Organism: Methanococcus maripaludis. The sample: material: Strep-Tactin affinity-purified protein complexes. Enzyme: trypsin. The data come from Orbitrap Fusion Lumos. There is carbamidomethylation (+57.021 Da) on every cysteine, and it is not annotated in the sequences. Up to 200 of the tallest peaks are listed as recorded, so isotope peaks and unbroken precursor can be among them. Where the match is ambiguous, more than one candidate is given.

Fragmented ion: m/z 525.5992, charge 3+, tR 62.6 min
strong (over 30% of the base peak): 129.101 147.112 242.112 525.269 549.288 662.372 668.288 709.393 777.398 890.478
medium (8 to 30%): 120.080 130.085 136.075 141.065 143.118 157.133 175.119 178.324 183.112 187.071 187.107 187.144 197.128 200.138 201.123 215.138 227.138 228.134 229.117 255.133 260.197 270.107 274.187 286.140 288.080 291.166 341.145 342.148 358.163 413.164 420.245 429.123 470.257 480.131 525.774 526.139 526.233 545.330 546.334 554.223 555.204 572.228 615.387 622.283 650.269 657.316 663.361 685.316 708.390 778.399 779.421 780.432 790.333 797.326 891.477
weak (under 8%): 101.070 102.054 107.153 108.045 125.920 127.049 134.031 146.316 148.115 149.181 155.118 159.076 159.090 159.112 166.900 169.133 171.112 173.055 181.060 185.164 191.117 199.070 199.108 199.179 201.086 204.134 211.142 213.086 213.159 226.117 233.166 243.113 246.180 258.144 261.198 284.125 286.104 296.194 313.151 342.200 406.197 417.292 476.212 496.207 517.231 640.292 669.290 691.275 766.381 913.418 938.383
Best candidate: NLGDDGLIDLESSVK, near certain, 99%
Mods: none | Error: -4.9 ppm | Explained intensity: 36% | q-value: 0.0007 | Observed mass: 1573.776 Da
Peak labels: imm(E) (102.054) | y1-H2O (129.101) | y1-NH3 (130.085) | y1 (147.112) | y1+i (148.115) | a2 (200.138) | b2 (228.134) | y2 (246.180) | internal-LGD (286.140) | internal-GDD (288.080) | internal-LID (342.200) | internal-DLE (358.163) | y4 (420.245) | y5 (549.288) | b6-H2O (554.223) | b6-NH3 (555.204) | b6 (572.228) | a7 (657.316) | y6 (662.372) | b7-NH3 (668.288) | b7-NH3+i (669.290) | b7 (685.316) | y7 (777.398) | y7+i (778.399) | y8 (890.478) | y8+i (891.477) | b9 (913.418)